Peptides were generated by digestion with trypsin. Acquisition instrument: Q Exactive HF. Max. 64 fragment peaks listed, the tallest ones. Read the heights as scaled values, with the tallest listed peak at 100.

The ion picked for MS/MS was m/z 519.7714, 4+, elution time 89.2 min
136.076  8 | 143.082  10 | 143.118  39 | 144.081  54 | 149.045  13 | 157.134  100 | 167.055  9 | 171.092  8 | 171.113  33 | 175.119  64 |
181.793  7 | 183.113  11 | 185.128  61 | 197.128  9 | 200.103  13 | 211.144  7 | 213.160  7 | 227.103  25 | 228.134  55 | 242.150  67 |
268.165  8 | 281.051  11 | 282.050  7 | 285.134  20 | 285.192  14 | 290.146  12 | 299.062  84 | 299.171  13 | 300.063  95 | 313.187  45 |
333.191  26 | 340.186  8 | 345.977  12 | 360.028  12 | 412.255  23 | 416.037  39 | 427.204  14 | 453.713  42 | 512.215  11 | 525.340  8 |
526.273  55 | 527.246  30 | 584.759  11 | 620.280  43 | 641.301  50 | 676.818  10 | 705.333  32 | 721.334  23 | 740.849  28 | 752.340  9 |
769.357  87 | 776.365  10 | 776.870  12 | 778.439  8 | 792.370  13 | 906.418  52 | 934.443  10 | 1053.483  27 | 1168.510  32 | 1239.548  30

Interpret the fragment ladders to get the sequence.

With m/z 519.7714 and charge 4+, the precursor has a neutral mass of 2075.056 Da.

Take water plus a proton (19.018) as the start and read the y series from the C-terminus:
y1 175.119: +156.101 = R
y2 290.146: +115.027 = D
y3 427.204: +137.058 = H
y4 526.273: +99.069 = V
y5 641.301: +115.028 = D
y6 769.357: +128.056 = Q
y7 906.418: +137.061 = H
y8 1053.483: +147.065 = F
y9 1168.510: +115.027 = D
y10 1239.548: +71.038 = A
Spacing between the final y ion and MH+: 836.52 = an open gap

Reading the b ions from the N-terminus, with a proton (1.007) as the start:
b2 185.128: +184.121 = a gap, perhaps A + L/I
b3 242.150: +57.022 = G
b4 313.187: +71.037 = A
b5 412.255: +99.068 = V
b6 525.340: +113.085 = L/I

The complement of y 1239.548 lies 312.18 from b 525.340: possibly R + R

From these steps alone: (184.121 Da)GAVL(312.18 Da)ADFHQDVHDR. L = Leu or Ile.

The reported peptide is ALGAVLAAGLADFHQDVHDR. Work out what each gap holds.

184.121 = AL (calculated 184.121)
312.18 = AAGL (calculated 312.180)
The peptide's calculated mass is 2075.055 Da.

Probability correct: 99%
What each peak is: y1 at 175.12, y2 at 290.15, y3 at 427.20, y4 at 526.27, y5 at 641.30, y6 at 769.36, y7 at 906.42, y7 2+ at 453.71, y8 at 1053.48, y8 2+ at 527.25, y9 at 1168.51, y9 2+ at 584.76, y10 at 1239.55, y10 2+ at 620.28, y11 2+ at 676.82, y12 2+ at 705.33, y13 2+ at 740.85, y14 2+ at 776.37, b2 at 185.13, b3 at 242.15, b4 at 313.19, b5 at 412.26, b6 at 525.34, a2 at 157.13, a4 at 285.19, internal AA at 143.08, internal LG-CO at 143.12, internal LG at 171.11, internal AAG at 200.10, internal VL at 213.16, internal GAV at 228.13, internal FH at 285.13, y14 2+ iso1 at 776.87